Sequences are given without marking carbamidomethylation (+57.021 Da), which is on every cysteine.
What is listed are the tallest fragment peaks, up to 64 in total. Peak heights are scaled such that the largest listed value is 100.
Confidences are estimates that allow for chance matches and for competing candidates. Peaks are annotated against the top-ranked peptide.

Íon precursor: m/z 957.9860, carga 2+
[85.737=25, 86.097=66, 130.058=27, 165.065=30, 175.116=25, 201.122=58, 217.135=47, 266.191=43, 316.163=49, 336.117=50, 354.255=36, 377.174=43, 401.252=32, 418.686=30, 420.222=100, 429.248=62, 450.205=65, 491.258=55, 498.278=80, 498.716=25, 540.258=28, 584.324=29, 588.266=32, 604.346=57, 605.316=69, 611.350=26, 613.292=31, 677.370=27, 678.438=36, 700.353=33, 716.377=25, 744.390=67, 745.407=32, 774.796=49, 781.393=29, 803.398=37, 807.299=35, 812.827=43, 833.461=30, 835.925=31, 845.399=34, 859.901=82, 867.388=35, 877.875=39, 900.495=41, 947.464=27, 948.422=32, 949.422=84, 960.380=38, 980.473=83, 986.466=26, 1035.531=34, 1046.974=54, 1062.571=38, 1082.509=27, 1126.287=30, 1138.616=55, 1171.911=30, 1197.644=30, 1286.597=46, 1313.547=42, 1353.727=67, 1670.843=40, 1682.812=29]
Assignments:
420.22	y3+
498.28	b5-H2O+
744.39	b7+
86.10	Imm-L/I
429.25	b4+
604.35	y5+
491.26	y4+
316.16	b3+
217.14	a2+
1286.60	y11+
1670.84	y15+
700.35	y12++
835.93	y15++
611.35	b6-H2O+
Peptide candidates:
1) MIALSIDSVEDHLAWSK (confidence 99%)
Calculated monoisotopic mass: 1913.9557 Da; Share of listed intensity explained: 28%; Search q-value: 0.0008; Neutral mass: 1913.957 Da; Residues the ladder does not order: M1-I2, S8-H12, W15-K17

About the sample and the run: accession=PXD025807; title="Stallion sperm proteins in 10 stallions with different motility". Sampled organism(s): Equus caballus. Conditions of this sample: material: spermatozoa; method: reversed-phase UHPLC, positive ESI, Q-TOF, auto MS/MS, label-free. The enzyme used for digestion was trypsin. Ions fragmented via CID.